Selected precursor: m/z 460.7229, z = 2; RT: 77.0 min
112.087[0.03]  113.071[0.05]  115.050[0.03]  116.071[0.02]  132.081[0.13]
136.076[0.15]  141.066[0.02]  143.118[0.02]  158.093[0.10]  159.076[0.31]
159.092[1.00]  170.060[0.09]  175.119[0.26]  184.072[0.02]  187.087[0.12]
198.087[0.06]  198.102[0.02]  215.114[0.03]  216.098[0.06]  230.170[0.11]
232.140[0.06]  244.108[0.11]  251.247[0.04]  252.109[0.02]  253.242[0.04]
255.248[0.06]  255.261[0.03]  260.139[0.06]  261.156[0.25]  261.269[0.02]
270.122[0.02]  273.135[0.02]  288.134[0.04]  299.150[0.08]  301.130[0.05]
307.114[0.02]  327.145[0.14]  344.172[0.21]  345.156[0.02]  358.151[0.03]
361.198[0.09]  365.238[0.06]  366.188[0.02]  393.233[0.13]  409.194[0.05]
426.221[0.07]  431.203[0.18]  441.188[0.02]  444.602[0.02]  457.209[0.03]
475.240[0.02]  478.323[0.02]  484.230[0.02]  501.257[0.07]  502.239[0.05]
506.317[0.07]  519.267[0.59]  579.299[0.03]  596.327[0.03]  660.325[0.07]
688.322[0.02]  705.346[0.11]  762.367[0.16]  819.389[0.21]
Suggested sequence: TGGWGTWR 99%
Theoretical neutral mass: 919.4300 Da
Error: +1.3 ppm
Matched intensity: 64%
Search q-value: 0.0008
Protein match: Glyoxylate reductase/hydroxypyruvate reductase (A0A3Q2GP95)
Residues: 165-172
Taxon: Cyprinodon variegatus
Measured neutral mass: 919.431 Da
Stretches of unproven order: G5-T6
Annotated peaks:
112.087	immonium R-NH3
115.050	int(GG)
141.066	b2-H2O
158.093	y1-NH3
159.076	b2
159.092	immonium W
175.119	y1
198.087	b3-H2O
216.098	b3
244.108	int(GW)
260.139	y4++
270.122	int(TW-H2O)
288.134	int(TW)
301.130	int(GGW)
327.145	int(WGT-H2O)
344.172	y2-NH3
345.156	int(WGT)
358.151	int(GGWG)
361.198	y2
441.188	b5-H2O
501.257	y4-H2O
502.239	y4-NH3
519.267	y4
688.322	y5-NH3
705.346	y5
762.367	y6
819.389	y7

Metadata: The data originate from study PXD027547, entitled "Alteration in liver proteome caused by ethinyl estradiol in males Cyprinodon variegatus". The specimen is from Cyprinodon variegatus. The study asks how the synthetic estrogen ethinyl estradiol changes the liver proteome of adult male sheepshead minnow. Fish were exposed to 100 ng/L ethinyl estradiol or a DMSO solvent control for 7 days. Five pools per treatment, each of three fish, were labelled in one TMT10-plex set and split into 8 fractions. Experimental condition: run type: fraction series; material: liver; sex: male; TMT mix: 5 ethinyl estradiol 100 ng/L pools and 5 solvent control (DMSO) pools; time: 7 days exposure. Proteins were proteolysed with trypsin. Data were collected on LTQ Orbitrap Elite.